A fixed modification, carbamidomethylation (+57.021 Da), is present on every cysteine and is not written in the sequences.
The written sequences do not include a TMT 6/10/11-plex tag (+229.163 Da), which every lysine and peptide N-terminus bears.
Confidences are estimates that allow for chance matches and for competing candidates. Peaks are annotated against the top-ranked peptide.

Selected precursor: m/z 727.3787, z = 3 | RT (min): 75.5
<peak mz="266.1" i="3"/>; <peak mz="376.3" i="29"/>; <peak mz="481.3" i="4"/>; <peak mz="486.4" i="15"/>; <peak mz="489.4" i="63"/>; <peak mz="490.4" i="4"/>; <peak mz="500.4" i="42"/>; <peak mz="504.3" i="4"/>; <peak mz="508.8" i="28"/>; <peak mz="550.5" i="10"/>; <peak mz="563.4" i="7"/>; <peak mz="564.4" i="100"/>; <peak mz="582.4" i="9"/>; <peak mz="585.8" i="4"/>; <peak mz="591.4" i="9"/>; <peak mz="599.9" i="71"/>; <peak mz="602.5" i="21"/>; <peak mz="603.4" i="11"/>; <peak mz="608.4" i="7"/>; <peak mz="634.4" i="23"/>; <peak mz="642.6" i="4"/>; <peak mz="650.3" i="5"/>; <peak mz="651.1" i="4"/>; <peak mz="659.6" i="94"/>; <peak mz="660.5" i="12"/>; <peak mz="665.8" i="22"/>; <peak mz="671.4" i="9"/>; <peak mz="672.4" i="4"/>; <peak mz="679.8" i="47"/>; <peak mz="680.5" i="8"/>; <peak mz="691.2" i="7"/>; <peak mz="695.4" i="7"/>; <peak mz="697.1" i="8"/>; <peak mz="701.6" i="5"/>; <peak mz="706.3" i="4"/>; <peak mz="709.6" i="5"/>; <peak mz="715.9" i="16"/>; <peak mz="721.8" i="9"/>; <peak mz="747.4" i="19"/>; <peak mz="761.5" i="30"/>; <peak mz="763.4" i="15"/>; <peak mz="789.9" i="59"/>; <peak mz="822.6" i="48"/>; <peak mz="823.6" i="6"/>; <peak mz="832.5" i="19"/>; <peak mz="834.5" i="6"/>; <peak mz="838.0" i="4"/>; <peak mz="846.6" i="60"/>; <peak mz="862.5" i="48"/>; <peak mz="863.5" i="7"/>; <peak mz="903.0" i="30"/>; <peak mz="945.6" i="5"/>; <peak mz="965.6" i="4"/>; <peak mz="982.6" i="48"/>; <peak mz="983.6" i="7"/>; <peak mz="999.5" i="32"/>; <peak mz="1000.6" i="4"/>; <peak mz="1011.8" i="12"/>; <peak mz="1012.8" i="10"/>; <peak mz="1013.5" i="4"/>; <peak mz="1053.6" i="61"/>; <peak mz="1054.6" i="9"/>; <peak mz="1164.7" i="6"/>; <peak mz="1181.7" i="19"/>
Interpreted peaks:
376.3	y1+ +K
489.4	y2+ +L
602.5	y3+ +I
659.6	y4+ +G
822.6	y5+ +Y
982.6	y6+ +C
1053.6	y7+ +A
1181.7	y8+ +Q
709.6	y10++ +VH
504.3	b2+ +CN
763.4	b4+ +VC
862.5	b5+ +V
999.5	b6+ +H
500.4	b6++
564.4	b7++ +Q
599.9	b8++ +A
679.8	b9++ +C
761.5	b10++ +Y
846.6	b12++ +GI
903.0	b13++ +L
642.6	y4-NH3+
965.6	y6-NH3+
1164.7	y8-NH3+
486.4	b2-H2O+
834.5	a5+
721.8	prec-H2O+++
490.4	y2+ isotope
660.5	y4+ isotope
823.6	y5+ isotope
863.5	b5+ isotope
983.6	y6+ isotope
1000.6	b6+ isotope
1054.6	y7+ isotope
Putative peptide: CNVCVHQACYGILK
P(correct): 99%
Theoretical neutral mass: 2179.1106 Da
Mass error: +1.7 ppm
Share of listed intensity explained: 73%
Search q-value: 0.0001
Measured neutral mass: 2179.114 Da
Residues the ladder does not order: C1-N2, V3-C4

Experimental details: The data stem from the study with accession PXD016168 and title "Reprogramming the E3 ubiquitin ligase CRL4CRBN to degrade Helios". The analysed material came from Homo sapiens. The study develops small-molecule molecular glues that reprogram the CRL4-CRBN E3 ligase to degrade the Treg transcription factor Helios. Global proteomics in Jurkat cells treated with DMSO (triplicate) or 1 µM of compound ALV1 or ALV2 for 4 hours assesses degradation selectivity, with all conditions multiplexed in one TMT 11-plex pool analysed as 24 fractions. Experimental condition: run type: fraction series; strain: Jurkat; material: cells; health: T-cell acute lymphoblastic leukemia cell line; time: 4 hours; tmt channels: vehicle (DMSO) x3, ALV1 1 µM, ALV2 1 µM; fraction: 8. Digest: trypsin. Spectra were recorded on Orbitrap Fusion Lumos using CID fragmentation. Expect fragment mass errors of up to 0.5 m/z.